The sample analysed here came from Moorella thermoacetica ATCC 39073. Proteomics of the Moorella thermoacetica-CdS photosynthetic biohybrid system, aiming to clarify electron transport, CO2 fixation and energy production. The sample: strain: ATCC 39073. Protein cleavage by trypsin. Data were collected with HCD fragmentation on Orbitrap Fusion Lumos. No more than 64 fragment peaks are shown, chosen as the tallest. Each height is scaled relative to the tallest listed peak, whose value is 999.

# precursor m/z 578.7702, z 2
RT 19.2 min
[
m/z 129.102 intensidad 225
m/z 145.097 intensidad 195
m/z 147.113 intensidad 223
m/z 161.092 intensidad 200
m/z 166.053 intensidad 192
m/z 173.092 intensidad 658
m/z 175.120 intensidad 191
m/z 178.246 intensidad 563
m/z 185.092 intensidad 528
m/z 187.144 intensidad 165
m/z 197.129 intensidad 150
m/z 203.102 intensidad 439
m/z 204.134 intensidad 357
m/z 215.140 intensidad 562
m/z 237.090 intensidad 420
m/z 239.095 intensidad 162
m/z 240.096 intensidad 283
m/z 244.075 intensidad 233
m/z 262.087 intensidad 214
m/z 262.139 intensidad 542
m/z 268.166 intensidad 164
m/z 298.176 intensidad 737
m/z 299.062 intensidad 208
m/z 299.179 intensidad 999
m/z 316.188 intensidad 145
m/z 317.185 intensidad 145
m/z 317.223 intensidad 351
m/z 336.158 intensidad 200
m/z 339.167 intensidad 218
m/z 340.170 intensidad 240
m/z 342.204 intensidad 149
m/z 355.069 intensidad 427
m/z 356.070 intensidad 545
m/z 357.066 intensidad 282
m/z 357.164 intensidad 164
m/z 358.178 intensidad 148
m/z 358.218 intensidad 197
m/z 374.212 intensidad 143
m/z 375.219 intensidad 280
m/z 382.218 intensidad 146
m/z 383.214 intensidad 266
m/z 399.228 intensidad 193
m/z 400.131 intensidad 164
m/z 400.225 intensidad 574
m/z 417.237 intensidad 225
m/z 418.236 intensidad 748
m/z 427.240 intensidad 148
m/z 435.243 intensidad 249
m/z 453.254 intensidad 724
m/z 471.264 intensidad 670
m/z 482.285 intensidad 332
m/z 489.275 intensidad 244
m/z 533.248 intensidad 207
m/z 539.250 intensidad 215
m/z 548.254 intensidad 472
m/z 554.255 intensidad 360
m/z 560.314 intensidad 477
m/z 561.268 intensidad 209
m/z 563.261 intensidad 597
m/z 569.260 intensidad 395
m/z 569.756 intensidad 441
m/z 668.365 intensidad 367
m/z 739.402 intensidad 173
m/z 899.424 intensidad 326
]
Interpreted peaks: y1 at 175.120; b2-H2O at 240.096; y3 at 383.214; b3-H2O at 400.131; y4 at 482.285; y5 at 668.365; y6 at 739.402
Peptide candidates:
1) EQC[Carbamidomethyl]AWVHAR, highly likely
Molecular formula: C49H73N17O14S | Monoisotopic mass: 1155.5244 Da | Precursor mass error: +1.3 ppm | Intensity explained: 8% | Bond coverage: 5 of 8 | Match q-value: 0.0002 | Measured neutral mass: 1155.526 Da | Stretches of unproven order: E1-C3, H7-A8